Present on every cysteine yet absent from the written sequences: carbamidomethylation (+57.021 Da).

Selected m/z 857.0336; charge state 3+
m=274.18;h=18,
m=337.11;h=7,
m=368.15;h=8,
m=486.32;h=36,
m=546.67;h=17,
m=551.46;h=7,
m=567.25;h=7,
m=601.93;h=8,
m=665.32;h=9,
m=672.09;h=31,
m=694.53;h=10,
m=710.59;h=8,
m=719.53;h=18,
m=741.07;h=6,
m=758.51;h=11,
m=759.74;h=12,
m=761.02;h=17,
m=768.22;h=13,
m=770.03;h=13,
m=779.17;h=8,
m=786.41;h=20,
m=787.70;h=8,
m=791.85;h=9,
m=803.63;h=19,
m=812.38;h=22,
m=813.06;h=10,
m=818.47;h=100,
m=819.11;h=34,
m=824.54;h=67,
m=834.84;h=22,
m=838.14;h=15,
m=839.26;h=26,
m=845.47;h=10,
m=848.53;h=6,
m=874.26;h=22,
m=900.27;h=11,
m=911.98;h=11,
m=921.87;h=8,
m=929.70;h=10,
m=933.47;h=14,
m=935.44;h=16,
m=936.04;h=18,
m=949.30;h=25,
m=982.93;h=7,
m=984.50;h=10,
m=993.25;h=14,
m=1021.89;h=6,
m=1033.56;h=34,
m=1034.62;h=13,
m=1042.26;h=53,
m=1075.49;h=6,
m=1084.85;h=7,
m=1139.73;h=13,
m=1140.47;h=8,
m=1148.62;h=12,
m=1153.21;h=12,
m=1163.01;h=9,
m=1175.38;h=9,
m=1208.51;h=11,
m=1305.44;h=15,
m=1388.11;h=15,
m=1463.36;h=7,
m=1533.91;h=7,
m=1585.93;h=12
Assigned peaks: y2 at 274.18, y4 at 486.32, y6 at 786.41, y7 at 933.47, y13²⁺ at 812.38, y17²⁺ at 1084.85, b11 at 1305.44, b13²⁺ at 768.22, b14²⁺ at 819.11, b16²⁺ at 949.30, b19²⁺ at 1148.62, y17-H2O²⁺ at 1075.49, b8-H3PO4 at 848.53, b10-H3PO4²⁺ at 546.67, b13-H3PO4²⁺ at 719.53, b14-H3PO4²⁺ at 770.03, b16-H3PO4²⁺ at 900.27, b17-H2O²⁺ at 1033.56, b17²⁺ or b18-H3PO4²⁺ at 1042.26, precursor-H3PO4³⁺ at 824.54
Candidate sequences: {"SSARS[Phospho]PLS[Phospho]PFDTETFNWPDVR": "50%", "SS[Phospho]ARSPLS[Phospho]PFDTETFNWPDVR": "10%", "S[Phospho]SARSPLS[Phospho]PFDTETFNWPDVR": "10%", "S[Phospho]SARS[Phospho]PLSPFDTETFNWPDVR": "10%"}
From protein: Pleckstrin homology domain-containing family G member 3 (Plekhg3, Q4VAC9)
Species: Mus musculus

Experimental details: The sample derives from Mus musculus. Recorded for this sample: run type: fraction series; material: testis; extract: phosphopeptides, SCX-IMAC enrichment; fraction: 4. The digestion used trypsin. Instrument: LTQ Orbitrap, CID. Fragments were measured at unit resolution, so match them within 0.5 m/z.